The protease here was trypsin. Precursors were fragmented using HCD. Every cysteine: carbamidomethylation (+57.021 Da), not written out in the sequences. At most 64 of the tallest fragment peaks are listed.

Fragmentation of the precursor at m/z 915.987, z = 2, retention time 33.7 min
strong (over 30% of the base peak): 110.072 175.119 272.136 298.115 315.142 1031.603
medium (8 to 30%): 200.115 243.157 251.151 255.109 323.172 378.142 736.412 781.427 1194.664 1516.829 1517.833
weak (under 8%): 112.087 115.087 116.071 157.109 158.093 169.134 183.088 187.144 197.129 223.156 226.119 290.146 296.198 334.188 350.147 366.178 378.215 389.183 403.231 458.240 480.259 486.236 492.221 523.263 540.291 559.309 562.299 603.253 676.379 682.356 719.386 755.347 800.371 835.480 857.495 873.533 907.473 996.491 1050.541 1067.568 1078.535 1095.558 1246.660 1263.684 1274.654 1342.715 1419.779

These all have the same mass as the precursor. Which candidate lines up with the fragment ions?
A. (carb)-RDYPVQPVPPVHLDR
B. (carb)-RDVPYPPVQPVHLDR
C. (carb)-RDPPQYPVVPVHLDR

C
How many b and y ions match? 9 for A, 9 for B and 15 for C.

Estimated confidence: 99%
Ion assignments: 175.119 [y1]; 290.146 [y2]; 403.231 [y3]; 540.291 [y4]; 736.412 [y6]; 835.480 [y7]; 1031.603 [y9]; 1194.664 [y10]; 1419.779 [y12]; 1516.829 [y13]; 200.115 [b1]; 315.142 [b2]; 800.371 [b6]; 996.491 [b8]; 1095.558 [b9]; 157.109 [y1-H2O]; 158.093 [y1-NH3]; 272.136 [y2-H2O]; 523.263 [y4-NH3]; 719.386 [y6-NH3]; 298.115 [b2-NH3]; 492.221 [b4-NH3]; 1078.535 [b9-NH3]; 1274.654 [b11-NH3]; 1067.568 [a9]; 907.473 [prec-NH3^2]; 169.134 [int(PV-CO)]; 197.129 [int(PV)]; 223.156 [int(HL-CO)]; 226.119 [int(PQ)]; 251.151 [int(HL)]; 296.198 [int(PVV)]; 323.172 [int(PPQ)]; 334.188 [int(PVH)]; 366.178 [int(HLD)]; 389.183 [int(PQY)]; 486.236 [int(PPQY)]; 562.299 [int(PVHLD)]; 682.356 [int(PPQYPV)]; 110.072 [immonium H]; 112.087 [immonium R-NH3]; 1517.833 [y13 iso1]